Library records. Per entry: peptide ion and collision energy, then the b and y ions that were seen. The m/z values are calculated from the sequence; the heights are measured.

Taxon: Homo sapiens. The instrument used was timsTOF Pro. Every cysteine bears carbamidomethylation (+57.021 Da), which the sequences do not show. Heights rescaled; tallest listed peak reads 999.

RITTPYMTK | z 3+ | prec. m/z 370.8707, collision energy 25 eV
320.162 701 y5++
371.240 548 b3+
379.201 210 y3+
472.288 838 b4+
542.264 758 y4+
639.317 999 y5+
732.404 411 b6+
740.365 314 y6+

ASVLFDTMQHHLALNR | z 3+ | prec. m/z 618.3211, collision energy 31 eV
258.145 233 b3+
289.162 365 y2+
371.229 279 b4+
402.246 294 y3+
430.746 530 y7++
473.283 466 y4+
560.296 469 y9++
565.769 294 b10++
586.367 344 y5+
610.819 437 y10++
668.333 666 y11++
723.426 956 y6+
734.372 290 b7+
741.867 999 y12++
798.409 601 y13++
847.943 308 y14++
860.485 387 y7+
891.459 337 y15++
988.544 244 y8+

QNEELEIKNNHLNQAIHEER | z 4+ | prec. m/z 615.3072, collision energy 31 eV
304.162 395 y2+
433.204 449 y3+
441.725 294 y7++
498.746 231 y8++
555.289 441 y9++
570.263 302 y4+
606.796 999 b10++
623.818 479 y10++
680.839 88 y11++
683.347 42 y5+
731.868 428 b12++
737.861 374 y12++
754.384 222 y6+
801.908 386 y13++
858.450 453 y14++
882.443 281 y7+
888.437 185 b15++
996.486 189 y8+
1109.570 80 y9+

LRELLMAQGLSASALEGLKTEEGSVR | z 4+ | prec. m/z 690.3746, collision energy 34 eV
418.241 280 y4+
506.784 614 b9++
512.319 119 b4+
547.283 270 y5+
625.403 999 b5+
659.354 568 y12++
676.326 101 y6+
694.873 403 y13++
756.444 637 b6+
773.907 220 y15++
777.374 555 y7+
817.423 289 y16++
827.481 293 b7+
905.469 257 y8+
955.539 399 b8+
1012.561 105 b9+
1018.553 215 y9+
1075.574 302 y10+
1204.617 174 y11+
1441.783 275 b14+

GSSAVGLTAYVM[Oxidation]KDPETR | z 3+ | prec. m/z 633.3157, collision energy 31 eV
303.130 564 b4+
405.209 999 y3+
502.262 447 y4+
613.298 470 y10++
663.822 323 y11++
745.384 364 y6+
748.874 623 y13++
798.409 787 y14++
991.488 112 y8+

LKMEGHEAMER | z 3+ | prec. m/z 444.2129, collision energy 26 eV
386.674 858 y6++
415.185 858 y7++
479.706 716 y8++
506.239 999 y4+
545.226 637 y9++
609.274 80 y10++
635.282 575 y5+
829.362 398 y7+
958.405 186 y8+

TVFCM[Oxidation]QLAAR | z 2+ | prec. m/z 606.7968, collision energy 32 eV
317.193 543 y3+
430.277 189 y4+
558.336 456 y5+
705.371 338 y6+
865.402 999 y7+

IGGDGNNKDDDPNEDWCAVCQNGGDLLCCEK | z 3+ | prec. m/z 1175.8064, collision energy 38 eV
436.186 768 y3+
596.217 211 y4+
721.295 557 b14++
756.363 615 b8+
778.808 999 b15++
822.385 519 y6+
892.365 720 y15++

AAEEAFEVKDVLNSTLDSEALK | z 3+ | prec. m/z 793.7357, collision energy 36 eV
260.197 483 y2+
272.124 462 b3+
331.234 517 y3+
401.167 530 b4+
460.277 313 y4+
472.204 523 b5+
545.756 653 b10++
547.309 551 y5+
595.290 367 b11++
595.817 714 y11++
645.351 333 y12++
651.832 945 b12++
662.336 999 y6+
748.315 374 b7+
752.370 442 b14++
766.912 748 y14++
775.420 646 y7+
816.446 598 y15++
847.383 591 b8+
876.467 931 y8+
880.967 489 y16++
954.502 462 y17++
963.499 551 y9+
975.478 265 b9+
990.020 170 y18++
1054.542 387 y19++
1060.505 333 b20++
1077.542 462 y10+
1090.505 367 b10+
1119.063 523 y20++
1154.581 319 y21++
1189.573 822 b11+
1190.626 537 y11+

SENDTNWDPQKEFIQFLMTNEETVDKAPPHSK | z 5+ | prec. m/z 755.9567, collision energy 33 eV
371.204 297 y3+
446.152 335 b4+
468.257 367 y4+
547.199 474 b5+
565.309 999 y5+
636.346 354 y6+
661.242 683 b6+
669.338 778 y12++
722.802 449 b12++
726.360 576 y13++
764.441 619 y7+
776.884 645 y14++
796.337 335 b13++
842.404 594 y15++
847.322 557 b7+
879.468 360 y8+
898.946 797 y16++
916.908 367 b15++
962.349 209 b8+
972.480 291 y17++
978.537 379 y9+
990.442 506 b16++
1036.510 120 y18++
1337.670 278 y12+
1444.598 164 b12+

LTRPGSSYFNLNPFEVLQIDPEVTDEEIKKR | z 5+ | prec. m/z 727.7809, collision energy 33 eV
371.240 527 b3+
509.780 826 y8++
544.393 370 y4+
559.314 732 y9++
562.280 724 b10++
618.822 645 b11++
672.362 999 y11++
673.436 543 y5+
675.844 511 b12++
699.378 559 b7+
724.370 582 b13++
729.875 708 y12++
802.478 543 y6+
850.447 779 y14++
862.426 535 b15++
862.442 488 b8+
906.989 566 y15++
956.523 582 y16++
968.502 669 b17++
1009.510 291 b9+
1018.553 79 y8+
1021.044 480 y17++
1236.637 220 b11+
1350.680 590 b12+
1458.743 330 y12+
1594.801 71 b14+

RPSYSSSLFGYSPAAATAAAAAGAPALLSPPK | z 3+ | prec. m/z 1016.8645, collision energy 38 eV
341.218 426 y3+
428.250 408 y4+
513.256 360 b9++
541.334 252 y5+
591.289 239 b5+
617.861 269 y14++
653.380 434 y15++
654.419 426 y6+
666.815 395 b12++
678.321 204 b6+
703.904 664 y16++
725.456 374 y7+
750.859 282 b14++
786.378 291 b15++
810.459 343 y19++
821.897 999 b16++
822.508 465 y8+
858.986 343 y20++
872.420 174 b17++
878.437 187 b8+
893.545 473 y9+
907.939 178 b18++
943.458 330 b19++
950.567 352 y10+
978.976 369 b20++
1014.495 365 b21++
1021.604 269 y11+
1025.505 187 b9+
1050.013 560 b22++
1078.524 230 b23++
1082.526 213 b10+
1086.078 148 y24++
1092.641 39 y12+
1114.043 447 b24++
1142.620 317 y25++
1163.678 235 y13+
1229.652 87 y27++
1234.715 156 y14+
1245.590 221 b11+
1254.630 300 b27++
1332.622 87 b12+
1354.700 356 y29++
1571.749 152 b15+
1642.786 39 b16+

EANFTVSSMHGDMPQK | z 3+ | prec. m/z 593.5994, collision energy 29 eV
275.171 318 y2+
315.130 694 b3+
372.224 511 y3+
406.690 443 y7++
462.198 385 b4+
472.210 206 y8++
503.265 354 y4+
515.726 914 y9++
559.242 999 y10++
563.246 184 b5+
608.776 417 y11++
659.300 587 y12++
662.314 45 b6+
675.313 479 y6+
732.834 314 y13++
789.856 408 y14++
812.372 381 y7+
825.374 376 y15++
943.412 211 y8+
1030.444 381 y9+
1117.476 408 y10+

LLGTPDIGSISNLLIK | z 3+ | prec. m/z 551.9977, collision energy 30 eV
284.197 503 b3+
373.281 414 y3+
385.245 349 b4+
486.365 609 y4+
597.324 309 b6+
600.408 569 y5+
635.374 779 y12++
687.440 999 y6+
767.430 487 b8+
800.524 520 y7+
854.462 520 b9+
944.578 779 y9+